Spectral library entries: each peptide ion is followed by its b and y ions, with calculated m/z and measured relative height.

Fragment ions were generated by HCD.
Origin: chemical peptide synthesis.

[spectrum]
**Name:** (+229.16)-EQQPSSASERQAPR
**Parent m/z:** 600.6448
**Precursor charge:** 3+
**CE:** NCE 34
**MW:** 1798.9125
Product m/z  norm. int.  assignment
175.119  33  y1+
272.172  23  y2+
314.188  84  y5++
343.209  13  y3+
359.213  31  b1+
378.709  7  y6++
422.225  5  y7++
471.267  23  y4+
487.271  31  b2+
593.302  44  y11++
615.330  100  b3+
627.369  4  y5+
657.331  14  y12++
665.333  20  b10++
712.383  4  b4+
721.361  33  y13++
729.363  12  b11++
764.881  33  b12++
799.415  9  b5+
813.408  19  b13++
886.447  4  b6+
957.484  3  b7+
1173.558  9  b9+

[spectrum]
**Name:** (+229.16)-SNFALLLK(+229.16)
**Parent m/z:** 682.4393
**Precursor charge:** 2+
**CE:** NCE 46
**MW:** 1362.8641
Product m/z  norm. int.  assignment
317.202  30  b1+
376.276  46  y1+
431.245  53  b2+
489.360  30  y2+
578.314  67  b3+
602.444  18  y3+
649.351  100  b4+
715.528  9  y4+
762.435  50  b5+
786.565  5  y5+
875.519  13  b6+
933.633  1  y6+
988.603  2  b7+

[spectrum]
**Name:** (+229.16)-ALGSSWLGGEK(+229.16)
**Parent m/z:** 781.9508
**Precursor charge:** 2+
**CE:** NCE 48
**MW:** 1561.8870
Product m/z  norm. int.  assignment
301.207  100  b1+
376.276  31  y1+
414.291  34  b2+
471.313  24  b3+
505.318  6  y2+
558.345  30  b4+
562.340  12  y3+
619.361  34  y4+
645.377  36  b5+
732.445  16  y5+
831.456  10  b6+
918.525  4  y6+
944.540  3  b7+
1001.562  2  b8+
1149.610  2  y9+

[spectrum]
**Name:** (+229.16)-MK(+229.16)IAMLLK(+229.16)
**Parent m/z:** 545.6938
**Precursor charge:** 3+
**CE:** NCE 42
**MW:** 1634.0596
Product m/z  norm. int.  assignment
359.738  57  b2++
361.211  27  b1+
376.276  74  y1+
416.280  51  b3++
451.799  100  b4++
489.360  51  y2+
517.319  83  b5++
573.861  42  b6++
602.444  28  y3+
630.403  10  b7++
637.935  11  y7++
718.469  9  b2+
733.484  24  y4+
804.521  24  y5+
831.553  6  b3+
902.590  9  b4+
917.606  9  y6+
1033.630  9  b5+
1146.714  5  b6+
1259.798  2  b7+

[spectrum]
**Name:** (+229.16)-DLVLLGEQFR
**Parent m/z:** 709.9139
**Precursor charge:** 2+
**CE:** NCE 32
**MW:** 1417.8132
Product m/z  norm. int.  assignment
175.119  57  y1+
322.187  9  y2+
345.197  100  b1+
450.246  48  y3+
458.281  69  b2+
557.350  93  b3+
579.289  4  y4+
636.310  41  y5+
670.434  100  b4+
749.394  39  y6+
783.518  61  b5+
840.539  26  b6+
862.478  56  y7+
961.547  36  y8+
969.582  41  b7+
1074.631  49  y9+
1097.640  20  b8+
1244.709  10  b9+

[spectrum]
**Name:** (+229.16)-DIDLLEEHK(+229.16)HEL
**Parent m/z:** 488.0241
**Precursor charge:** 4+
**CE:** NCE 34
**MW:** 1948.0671
Product m/z  norm. int.  assignment
132.102  2  y1+
345.197  18  b1+
398.203  13  y3+
421.901  2  y8+++
446.764  16  y5++
458.281  24  b2+
511.285  12  y6++
573.308  100  b3+
575.806  41  y7++
632.348  33  y8++
686.392  27  b4+
688.890  5  y9++
746.404  2  y10++
755.461  6  y4+
799.476  2  b5+

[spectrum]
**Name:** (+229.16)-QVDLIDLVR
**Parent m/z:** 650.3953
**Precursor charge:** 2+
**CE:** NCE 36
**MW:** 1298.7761
Product m/z  norm. int.  assignment
175.119  55  y1+
274.187  5  y2+
358.229  34  b1+
387.271  91  y3+
457.297  12  b2+
502.298  9  y4+
572.324  63  b3+
615.382  4  y5+
685.408  41  b4+
728.466  50  y6+
798.492  17  b5+
843.493  14  y7+
913.519  100  b6+
942.562  24  y8+
1026.603  25  b7+
1125.672  12  b8+